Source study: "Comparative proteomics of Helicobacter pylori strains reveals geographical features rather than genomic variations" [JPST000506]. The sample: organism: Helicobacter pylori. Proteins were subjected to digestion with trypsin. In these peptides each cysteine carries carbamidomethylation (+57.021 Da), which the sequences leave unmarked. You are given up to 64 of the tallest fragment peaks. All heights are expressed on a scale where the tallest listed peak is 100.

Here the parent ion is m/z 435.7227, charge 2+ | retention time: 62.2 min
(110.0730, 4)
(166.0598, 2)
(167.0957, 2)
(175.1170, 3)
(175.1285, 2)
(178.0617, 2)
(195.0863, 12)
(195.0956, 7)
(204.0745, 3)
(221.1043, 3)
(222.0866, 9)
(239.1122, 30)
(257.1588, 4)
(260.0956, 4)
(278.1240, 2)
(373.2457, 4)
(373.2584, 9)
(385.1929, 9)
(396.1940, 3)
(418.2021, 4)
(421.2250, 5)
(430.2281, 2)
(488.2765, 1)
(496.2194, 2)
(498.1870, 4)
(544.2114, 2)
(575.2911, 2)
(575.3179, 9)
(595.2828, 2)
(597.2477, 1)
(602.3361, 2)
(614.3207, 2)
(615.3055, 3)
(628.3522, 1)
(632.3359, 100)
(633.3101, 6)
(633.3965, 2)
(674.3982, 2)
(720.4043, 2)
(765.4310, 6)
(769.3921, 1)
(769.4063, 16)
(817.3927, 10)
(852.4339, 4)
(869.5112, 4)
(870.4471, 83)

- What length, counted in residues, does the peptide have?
  8 residues in total.

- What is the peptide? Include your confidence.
  THGSDVVR [0.99]

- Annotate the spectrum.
  y1 (175.12); y3 (373.26); y4 (488.28); y5 (575.32); y6 (632.34); y7 (769.39); y7^2+ (385.19); b2 (239.11); b5 (498.19); b6 (597.25); y2-17 (257.16); y6-18 (614.32); y6-17 (615.31); b2-18 (221.10); b3-18 (278.12); int(HG) (195.09); Imm-H (110.07)

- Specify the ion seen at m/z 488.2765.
  The peak at m/z 488.2765 is the ion y4, which here means the last 4 residues (DVVR), charge 1+.

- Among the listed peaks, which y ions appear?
  y1, y3, y4, y5, y6 and y7.

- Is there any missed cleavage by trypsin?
  Missed sites: 0.

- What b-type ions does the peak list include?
  b2, b5 and b6.